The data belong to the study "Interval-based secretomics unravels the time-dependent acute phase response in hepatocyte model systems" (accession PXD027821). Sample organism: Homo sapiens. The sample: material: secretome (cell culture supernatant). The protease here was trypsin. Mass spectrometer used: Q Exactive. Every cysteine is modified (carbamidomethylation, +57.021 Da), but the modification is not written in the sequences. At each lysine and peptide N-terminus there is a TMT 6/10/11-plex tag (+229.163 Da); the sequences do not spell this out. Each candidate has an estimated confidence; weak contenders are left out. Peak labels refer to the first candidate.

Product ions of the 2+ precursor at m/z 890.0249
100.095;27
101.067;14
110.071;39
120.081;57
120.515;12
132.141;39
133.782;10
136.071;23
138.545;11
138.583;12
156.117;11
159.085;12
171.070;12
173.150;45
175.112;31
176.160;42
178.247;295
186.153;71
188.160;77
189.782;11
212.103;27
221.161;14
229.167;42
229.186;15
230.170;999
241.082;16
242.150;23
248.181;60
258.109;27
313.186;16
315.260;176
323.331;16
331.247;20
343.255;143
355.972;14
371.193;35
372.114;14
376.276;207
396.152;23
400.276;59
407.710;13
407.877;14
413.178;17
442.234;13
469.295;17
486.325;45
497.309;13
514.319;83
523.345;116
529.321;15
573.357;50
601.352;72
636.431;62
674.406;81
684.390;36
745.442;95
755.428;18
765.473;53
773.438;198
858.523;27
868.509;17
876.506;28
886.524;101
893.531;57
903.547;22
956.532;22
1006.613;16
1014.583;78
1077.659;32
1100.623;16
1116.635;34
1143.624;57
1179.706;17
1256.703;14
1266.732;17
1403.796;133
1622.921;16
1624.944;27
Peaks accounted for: {"imm F": 120.081, "cleaved tag": 230.170, "y1": 376.276, "b2": 400.276, "y2": 523.345, "b3": 529.321, "y3": 636.431, "y4": 765.473, "b7": 1014.583, "b8": 1143.624, "b9": 1256.703}
Sequences that fit: {"GLELERSELFK": "98%"}
Modifications: only the fixed ones | Theoretical neutral mass: 1778.0344 Da | Intensity explained: 38% | Bonds covered: 6 of 10 | Protein match: Histone-lysine N-methyltransferase ASH1L (ASH1L, Q9NR48) | Location: 733-743 | Organism: Homo sapiens | Order not shown by the fragments: G1-L2, L4-S7